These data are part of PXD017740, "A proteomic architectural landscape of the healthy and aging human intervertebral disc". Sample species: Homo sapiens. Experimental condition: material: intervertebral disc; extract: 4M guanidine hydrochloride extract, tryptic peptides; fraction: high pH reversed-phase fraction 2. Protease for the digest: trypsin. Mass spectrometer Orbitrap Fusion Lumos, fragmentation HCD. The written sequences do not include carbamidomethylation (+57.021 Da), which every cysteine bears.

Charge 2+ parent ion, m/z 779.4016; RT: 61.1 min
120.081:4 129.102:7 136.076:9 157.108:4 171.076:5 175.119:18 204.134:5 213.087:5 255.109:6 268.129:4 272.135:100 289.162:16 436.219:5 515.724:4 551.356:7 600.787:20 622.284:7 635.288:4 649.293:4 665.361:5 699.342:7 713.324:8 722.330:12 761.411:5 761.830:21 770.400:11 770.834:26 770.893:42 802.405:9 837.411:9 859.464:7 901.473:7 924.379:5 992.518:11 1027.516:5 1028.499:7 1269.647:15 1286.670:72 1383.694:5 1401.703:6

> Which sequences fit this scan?
RDNALELSQLENR, probability 99%

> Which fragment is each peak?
{"157.108": "y1-H2O", "175.119": "y1", "255.109": "b2-NH3", "272.135": "b2", "289.162": "y2", "699.342": "b6", "770.400": "parent-H2O 2+", "770.893": "parent-NH3 2+", "859.464": "y7", "1027.516": "b9", "1269.647": "b11", "1286.670": "y11", "1383.694": "b12", "1401.703": "y12"}

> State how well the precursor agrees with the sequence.
The calculated m/z is 779.4026, so the error is -1.3 ppm.

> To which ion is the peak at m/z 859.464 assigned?
The identity of the m/z 859.464 peak is y7: the last 7 residues (LSQLENR), charge 1+.

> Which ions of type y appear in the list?
y1, y2, y7, y11 and y12.